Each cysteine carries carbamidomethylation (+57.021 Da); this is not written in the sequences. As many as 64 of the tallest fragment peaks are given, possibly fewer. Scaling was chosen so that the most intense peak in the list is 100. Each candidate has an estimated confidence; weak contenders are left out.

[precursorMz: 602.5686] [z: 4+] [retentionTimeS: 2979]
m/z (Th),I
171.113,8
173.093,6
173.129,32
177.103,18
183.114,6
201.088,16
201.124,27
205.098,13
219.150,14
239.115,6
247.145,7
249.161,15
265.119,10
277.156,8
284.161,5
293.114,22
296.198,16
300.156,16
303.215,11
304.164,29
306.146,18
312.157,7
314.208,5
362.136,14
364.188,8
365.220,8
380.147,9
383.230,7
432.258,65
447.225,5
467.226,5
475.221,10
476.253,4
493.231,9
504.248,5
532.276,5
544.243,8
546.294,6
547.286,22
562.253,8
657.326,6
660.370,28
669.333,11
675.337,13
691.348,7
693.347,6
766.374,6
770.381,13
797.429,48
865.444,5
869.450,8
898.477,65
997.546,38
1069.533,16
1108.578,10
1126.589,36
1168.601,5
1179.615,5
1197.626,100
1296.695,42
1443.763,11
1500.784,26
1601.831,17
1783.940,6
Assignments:
303.215	y2 +RK
432.258	y3 +E
547.286	y4 +D
660.370	y5 +L
797.429	y6 +H
898.477	y7 +T
997.546	y8 +V
1126.589	y9 +E
1197.626	y10 +A
1296.695	y11 +V
1443.763	y12 +F
1500.784	y13 +G
1601.831	y14 +T
201.124	b2 +IS
314.208	b3 +L
693.347	b6 +YES
1108.578	y9-H2O
1179.615	y10-H2O
1783.940	y16-H2O
183.114	b2-H2O
296.198	b3-H2O
675.337	b6-H2O
865.444	b16-H2O^2
173.129	a2
171.113	int. VA
173.093	int. AE-CO
177.103	int. GF-CO
201.088	int. AE
205.098	int. GF
219.150	int. FV-CO
239.115	int. TH
247.145	int. FV
249.161	int. LY-CO
265.119	int. YE-CO
277.156	int. LY
293.114	int. YE
300.156	int. VAE
306.146	int. TGF
362.136	int. YES-H2O
364.188	int. SLY
380.147	int. YES
447.225	int. FVAE
467.226	int. EVTH
493.231	int. SLYE
Putative peptide: ISLYESLTGFVAEVTHLDERK
Chance of being right: 99%
Error: +0.9 ppm; Matched intensity: 83%; Cleavages seen: 16 of 20; Source protein: HSP40, subfamily A (PF3D7_1437900, Q8IL88); Taxon: Plasmodium falciparum

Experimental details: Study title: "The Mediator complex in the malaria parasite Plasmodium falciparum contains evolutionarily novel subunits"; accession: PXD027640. Sample: Plasmodium falciparum 3D7. The study asks whether Plasmodium falciparum has a Mediator complex. It identifies interaction partners of the conserved Mediator subunit PfMed31 by co-immunoprecipitation of HA-tagged PfMed31 from parasites, followed by mass spectrometry. Only one pull-down run is deposited. Co-immunoprecipitation of HA-tagged PfMed31 from P. falciparum 3D7 parasites; bound proteins analysed by LC-MS/MS on a Q Exactive. Sample details: strain: 3D7; genotype: PfMed31 HA-tagged; treatment: bait: PfMed31-HA. The proteins were cleaved with trypsin. Instrument of acquisition: Q Exactive.